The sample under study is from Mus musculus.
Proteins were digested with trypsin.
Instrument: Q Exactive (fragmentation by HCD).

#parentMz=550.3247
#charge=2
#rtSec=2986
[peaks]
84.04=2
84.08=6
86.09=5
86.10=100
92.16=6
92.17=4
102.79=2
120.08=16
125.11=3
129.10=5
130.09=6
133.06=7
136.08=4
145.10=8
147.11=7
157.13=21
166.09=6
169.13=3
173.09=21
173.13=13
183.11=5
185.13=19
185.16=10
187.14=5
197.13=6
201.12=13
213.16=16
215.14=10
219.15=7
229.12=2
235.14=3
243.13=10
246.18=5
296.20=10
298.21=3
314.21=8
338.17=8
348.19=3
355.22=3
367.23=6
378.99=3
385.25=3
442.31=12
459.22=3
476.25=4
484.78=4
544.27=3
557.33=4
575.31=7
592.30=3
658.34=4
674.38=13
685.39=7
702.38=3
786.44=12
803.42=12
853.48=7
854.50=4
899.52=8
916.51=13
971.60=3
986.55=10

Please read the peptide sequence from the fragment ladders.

From precursor m/z 550.3247 and charge 2+, the neutral mass comes to 1098.635 Da.

Reading from the C-terminal end, the y series starts at water plus a proton (19.018):
y1 147.11: +128.09 = K
y2 246.18: +99.07 = V
y4 442.31: +196.13 = a gap that may be P + V (this step gives no order)
y5 557.33: +115.02 = D
y6 685.39: +128.06 = Q
y7 786.44: +101.05 = T
y8 899.52: +113.08 = L/I
y9 986.55: +87.03 = S
What remains between the final y ion and the whole peptide (MH+)? 113.09 = L/I

b ions read from the N-terminal end; the starting point is a proton (1.007):
b2 201.12: +200.11 = a gap that may be L/I + S, or T + V (this step gives no order)
b3 314.21: +113.09 = L/I
b ion 658.34: +344.13 = residues left unassigned

From these steps alone: LSLTQD<196.13>VK. Any L could be I.

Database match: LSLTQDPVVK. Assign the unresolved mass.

PV accounts for the 196.13 gap (calc. 196.121).
The whole peptide comes to 1098.628 Da, against 1098.635 measured.

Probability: 99%
Peak labels: 86.10 Imm-L/I, 201.12 b2, 173.13 a2, 786.44 y7, 442.31 y4, 296.20 b3-H2O, 215.14 internal-LT, 986.55 y9, 899.52 y8, 314.21 b3, 685.39 y6, 147.11 y1, 130.09 y1-NH3, 84.08 Imm-K-NH3, 197.13 internal-PV, 183.11 b2-H2O, 129.10 y1-H2O, 246.18 y2, 187.14 internal-LT-CO, 557.33 y5, 658.34 b6, 484.78 y9-H2O^2+, 169.13 internal-PV-CO, 84.04 Imm-Q-NH3